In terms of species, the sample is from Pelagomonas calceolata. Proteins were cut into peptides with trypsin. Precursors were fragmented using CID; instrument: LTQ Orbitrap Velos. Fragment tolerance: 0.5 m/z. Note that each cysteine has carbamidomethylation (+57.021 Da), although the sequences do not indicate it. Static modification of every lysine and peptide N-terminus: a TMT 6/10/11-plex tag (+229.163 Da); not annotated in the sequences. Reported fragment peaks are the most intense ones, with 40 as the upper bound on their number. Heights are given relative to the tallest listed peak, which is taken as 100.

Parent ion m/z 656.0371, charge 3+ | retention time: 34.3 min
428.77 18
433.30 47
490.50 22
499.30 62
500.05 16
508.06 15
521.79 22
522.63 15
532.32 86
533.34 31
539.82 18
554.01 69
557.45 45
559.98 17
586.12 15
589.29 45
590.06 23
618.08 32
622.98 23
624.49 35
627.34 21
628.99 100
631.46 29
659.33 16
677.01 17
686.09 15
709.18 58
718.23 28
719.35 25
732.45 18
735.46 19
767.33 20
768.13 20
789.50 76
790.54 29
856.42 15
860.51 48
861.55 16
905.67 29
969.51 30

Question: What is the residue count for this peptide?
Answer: A total of 15 residues.

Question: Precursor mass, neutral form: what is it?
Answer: Evaluating 3 × (m/z − 1.00728) gives 1965.089 Da.

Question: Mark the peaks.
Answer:
  428.77 b6++
  433.30 y2
  499.30 y8++
  532.32 y3
  533.34 y3 13C
  554.01 b8++
  589.29 b9++
  618.08 b10++
  624.49 y10++
  631.46 y4
  659.33 b11-H2O++
  732.45 y5
  767.33 b13++
  789.50 y6
  790.54 y6 13C
  856.42 b6
  860.51 y7
  861.55 y7 13C
  969.51 b7

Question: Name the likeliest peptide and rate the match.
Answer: M(+15.99)AGVDHIHAGTVVGK
Estimated confidence: 99%

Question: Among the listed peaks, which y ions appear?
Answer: y2, y3, y4, y5, y6, y7, y8 and y10.

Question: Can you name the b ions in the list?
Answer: b6, b7, b8, b9, b10 and b13.